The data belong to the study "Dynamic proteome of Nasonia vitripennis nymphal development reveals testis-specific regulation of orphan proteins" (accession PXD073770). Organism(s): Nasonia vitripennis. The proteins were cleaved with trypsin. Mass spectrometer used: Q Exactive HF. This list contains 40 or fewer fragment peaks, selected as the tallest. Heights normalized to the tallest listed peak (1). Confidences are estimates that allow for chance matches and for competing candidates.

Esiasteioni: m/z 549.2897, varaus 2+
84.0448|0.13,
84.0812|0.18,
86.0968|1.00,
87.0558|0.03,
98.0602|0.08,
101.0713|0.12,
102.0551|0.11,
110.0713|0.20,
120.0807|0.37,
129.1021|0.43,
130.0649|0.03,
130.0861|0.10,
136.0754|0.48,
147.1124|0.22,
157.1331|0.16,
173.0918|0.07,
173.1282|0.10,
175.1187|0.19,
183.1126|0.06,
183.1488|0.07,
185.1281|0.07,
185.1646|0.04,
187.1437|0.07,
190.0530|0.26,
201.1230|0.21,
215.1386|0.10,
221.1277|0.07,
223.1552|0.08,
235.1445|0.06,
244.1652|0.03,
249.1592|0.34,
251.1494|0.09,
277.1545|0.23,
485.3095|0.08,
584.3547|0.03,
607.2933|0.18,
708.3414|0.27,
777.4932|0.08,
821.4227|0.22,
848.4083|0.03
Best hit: IYITGGFNGR - good, 90%
Modified residues: none | Monoisotopic mass: 1096.5665 Da | Matched intensity: 52% | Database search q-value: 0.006 | Species: Nasonia vitripennis
Interpreted peaks: 86.0968 = immonium L/I, 87.0558 = immonium N, 120.0807 = immonium F, 136.0754 = immonium Y, 175.1187 = y_1, 187.1437 = int IT-CO, 215.1386 = int IT, 249.1592 = a_2, 277.1545 = b_2, 607.2933 = y_6, 708.3414 = y_7, 821.4227 = y_8